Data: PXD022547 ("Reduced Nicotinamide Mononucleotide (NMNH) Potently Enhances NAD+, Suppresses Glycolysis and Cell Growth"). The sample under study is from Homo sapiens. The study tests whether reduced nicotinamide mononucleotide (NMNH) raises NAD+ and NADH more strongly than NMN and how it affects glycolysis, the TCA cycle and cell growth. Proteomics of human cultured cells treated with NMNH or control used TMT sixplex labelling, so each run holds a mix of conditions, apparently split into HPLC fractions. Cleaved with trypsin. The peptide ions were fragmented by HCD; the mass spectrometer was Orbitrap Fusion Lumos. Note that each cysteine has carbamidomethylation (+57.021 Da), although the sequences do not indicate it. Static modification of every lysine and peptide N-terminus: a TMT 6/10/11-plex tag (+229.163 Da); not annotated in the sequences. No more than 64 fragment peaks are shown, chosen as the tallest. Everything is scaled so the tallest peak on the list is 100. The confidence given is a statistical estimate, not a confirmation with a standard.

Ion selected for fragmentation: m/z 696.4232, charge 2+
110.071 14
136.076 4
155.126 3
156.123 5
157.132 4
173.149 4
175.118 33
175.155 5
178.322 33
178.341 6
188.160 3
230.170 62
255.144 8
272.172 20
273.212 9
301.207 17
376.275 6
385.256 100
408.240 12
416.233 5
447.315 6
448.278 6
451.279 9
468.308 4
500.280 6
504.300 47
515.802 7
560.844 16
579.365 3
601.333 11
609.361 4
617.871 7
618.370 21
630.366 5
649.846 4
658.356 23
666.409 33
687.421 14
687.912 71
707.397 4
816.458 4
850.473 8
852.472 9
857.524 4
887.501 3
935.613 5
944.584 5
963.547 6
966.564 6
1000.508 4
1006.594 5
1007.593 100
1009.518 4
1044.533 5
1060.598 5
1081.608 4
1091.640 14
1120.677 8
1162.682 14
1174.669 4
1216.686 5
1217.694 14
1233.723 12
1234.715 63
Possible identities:
1. AFSKDLPR - 0.99
Modified residues: only the fixed ones
Molecular formula: C58[13C]8H108N14[15N]2O16
Calculated monoisotopic mass: 1390.8338 Da
Matched intensity: 56%
Protein match: Mitochondrial-processing peptidase subunit beta (PMPCB, O75439)
Residues: 145-152
Measured neutral mass: 1390.832 Da
Order taken from the database: S3-K4
Matched peaks:
110.071 14 unassigned
136.076 4 unassigned
155.126 3 unassigned
156.123 5 unassigned
157.132 4 unassigned
173.149 4 unassigned
175.118 33 y1
175.155 5 unassigned
178.322 33 unassigned
178.341 6 unassigned
188.160 3 unassigned
230.170 62 tag ion
255.144 8 y2-NH3
272.172 20 y2
273.212 9 a1
301.207 17 b1
376.275 6 unassigned
385.256 100 y3
408.240 12 unassigned
416.233 5 unassigned
447.315 6 unassigned
448.278 6 b2
451.279 9 unassigned
468.308 4 unassigned
500.280 6 y4
504.300 47 b5 2+
515.802 7 unassigned
560.844 16 b6 2+
579.365 3 unassigned
601.333 11 unassigned
609.361 4 b7 2+
617.871 7 unassigned
618.370 21 unassigned
630.366 5 unassigned
649.846 4 unassigned
658.356 23 unassigned
666.409 33 unassigned
687.421 14 precursor-H2O 2+
687.912 71 precursor-NH3 2+
707.397 4 internal FSKD
816.458 4 unassigned
850.473 8 unassigned
852.472 9 unassigned
857.524 4 unassigned
887.501 3 unassigned
935.613 5 unassigned
944.584 5 y6
963.547 6 unassigned
966.564 6 unassigned
1000.508 4 unassigned
1006.594 5 unassigned
1007.593 100 b5
1009.518 4 unassigned
1044.533 5 unassigned
1060.598 5 unassigned
1081.608 4 unassigned
1091.640 14 y7
1120.677 8 b6
1162.682 14 unassigned
1174.669 4 unassigned
1216.686 5 unassigned
1217.694 14 unassigned
1233.723 12 unassigned
1234.715 63 unassigned